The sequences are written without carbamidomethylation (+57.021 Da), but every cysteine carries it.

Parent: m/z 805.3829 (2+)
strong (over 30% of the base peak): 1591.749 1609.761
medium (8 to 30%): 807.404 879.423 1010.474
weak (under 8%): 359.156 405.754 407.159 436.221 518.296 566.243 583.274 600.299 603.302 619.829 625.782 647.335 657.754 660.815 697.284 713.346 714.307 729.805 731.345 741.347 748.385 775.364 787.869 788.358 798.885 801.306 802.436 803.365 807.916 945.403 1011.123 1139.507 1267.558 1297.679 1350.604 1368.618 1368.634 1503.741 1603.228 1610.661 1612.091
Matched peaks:
y(3): 518.296
y(4): 647.335
y(5): 748.385
y(6): 879.423
y(7): 1010.474
y(8): 1139.507
y(9): 1267.558
y(10): 1368.618
y(11)++: 741.347
b(5): 600.299
b(6): 731.345
y(9)-NH3++: 625.782
y(10)-H2O: 1350.604
b(5)-NH3: 583.274
b(6)-NH3: 714.307
b(8)-H2O: 945.403
parent: 1609.761
internal-TQE: 359.156
Peptide: QLTQEMMTEK(+86.04)ER, highly likely
Calculated mass: 1608.7487 Da | Error: +1.6 ppm | Intensity explained: 61% | Bonds covered: 9 of 11 | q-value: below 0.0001 | Protein match: Kinectin 1 (Ktn1, F8VQC7) | Position in protein: 360-371 | Organism: Mus musculus | Observed mass: 1608.751 Da | Residues whose order the peaks leave open: K10-R12

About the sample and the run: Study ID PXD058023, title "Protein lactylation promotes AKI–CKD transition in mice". The sample was taken from Mus musculus. Proteins were digested with trypsin. Instrument of acquisition: timsTOF Pro. Where isotope peaks gave a fragment's charge, it was converted to its singly charged m/z.